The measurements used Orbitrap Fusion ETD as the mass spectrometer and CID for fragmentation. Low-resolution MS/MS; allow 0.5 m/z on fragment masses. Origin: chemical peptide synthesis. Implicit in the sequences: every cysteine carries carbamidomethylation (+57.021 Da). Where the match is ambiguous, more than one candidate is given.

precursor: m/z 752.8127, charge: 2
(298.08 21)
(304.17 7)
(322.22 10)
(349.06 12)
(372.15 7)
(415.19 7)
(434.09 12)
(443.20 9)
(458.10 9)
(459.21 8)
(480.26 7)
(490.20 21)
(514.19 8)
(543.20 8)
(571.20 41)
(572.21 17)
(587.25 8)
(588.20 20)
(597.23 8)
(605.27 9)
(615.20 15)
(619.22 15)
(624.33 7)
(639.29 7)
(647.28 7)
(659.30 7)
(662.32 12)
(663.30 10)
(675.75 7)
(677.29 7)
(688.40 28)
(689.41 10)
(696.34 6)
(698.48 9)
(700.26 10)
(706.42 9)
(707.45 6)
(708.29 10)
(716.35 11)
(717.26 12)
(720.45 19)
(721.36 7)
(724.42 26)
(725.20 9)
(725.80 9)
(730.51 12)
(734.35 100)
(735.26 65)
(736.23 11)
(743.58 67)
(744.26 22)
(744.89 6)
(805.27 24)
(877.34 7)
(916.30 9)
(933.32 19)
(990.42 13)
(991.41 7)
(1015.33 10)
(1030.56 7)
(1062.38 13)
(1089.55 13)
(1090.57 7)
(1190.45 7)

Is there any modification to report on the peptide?
No modifications to list.

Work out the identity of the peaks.
y2 304.17 | b4 443.20 | y4 490.20 | y5 619.22 | y10^2 675.75 | b6 700.26 | prec-H2O^2 743.58 | y6 805.27 | y7-NH3 916.30 | y7 933.32 | b8 1015.33 | y8 1062.38 | y9 1190.45

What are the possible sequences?
1. PGCQEQWEGEER - 99%

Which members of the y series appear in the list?
y2, y4, y5, y6, y7, y8, y9 and y10.

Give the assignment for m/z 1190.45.
The m/z 1190.45 peak is y9, meaning the last 9 residues (QEQWEGEER), charge 1+.